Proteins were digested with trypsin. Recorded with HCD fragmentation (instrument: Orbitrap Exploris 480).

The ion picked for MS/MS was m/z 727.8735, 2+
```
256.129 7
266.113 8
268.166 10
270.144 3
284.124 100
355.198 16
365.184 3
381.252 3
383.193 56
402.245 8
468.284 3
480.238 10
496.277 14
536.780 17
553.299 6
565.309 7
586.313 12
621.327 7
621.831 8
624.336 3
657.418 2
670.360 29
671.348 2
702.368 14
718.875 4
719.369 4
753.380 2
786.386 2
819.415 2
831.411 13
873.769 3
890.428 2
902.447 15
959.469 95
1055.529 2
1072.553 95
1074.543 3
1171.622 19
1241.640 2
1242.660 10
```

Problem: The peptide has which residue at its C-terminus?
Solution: R, arginine.

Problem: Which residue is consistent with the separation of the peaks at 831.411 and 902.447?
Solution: For a gap of 71.036, the match is alanine (A), with residue mass 71.037.

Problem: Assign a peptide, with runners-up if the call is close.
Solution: DPAVIGAEHYGVAR
Reliability: firm, 99%

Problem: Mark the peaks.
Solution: b3 = 284.12, y10 = 1072.55, y9 = 959.47, b4 = 383.19, y13++ = 670.36, y11 = 1171.62, y10++ = 536.78, a4 = 355.20, y8 = 902.45, y6 = 702.37, b5 = 496.28, y7 = 831.41, y11++ = 586.31, internal PAV = 268.17, y9++ = 480.24, y12 = 1242.66, y12++ = 621.83, b3-H2O = 266.11, y4 = 402.25, y5 = 565.31, a3 = 256.13, b6 = 553.30, precursor-H2O++ = 718.88, b7 = 624.34, b4-H2O = 365.18, internal PAVI = 381.25, a5 = 468.28, y10-NH3 = 1055.53, b8 = 753.38

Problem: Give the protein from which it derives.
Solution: ATP synthase subunit beta (atpD, Q1CX36), residues 364 to 377.

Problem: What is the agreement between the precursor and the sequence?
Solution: +0.7 ppm, based on a calculated m/z of 727.8730.

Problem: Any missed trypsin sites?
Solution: None were missed.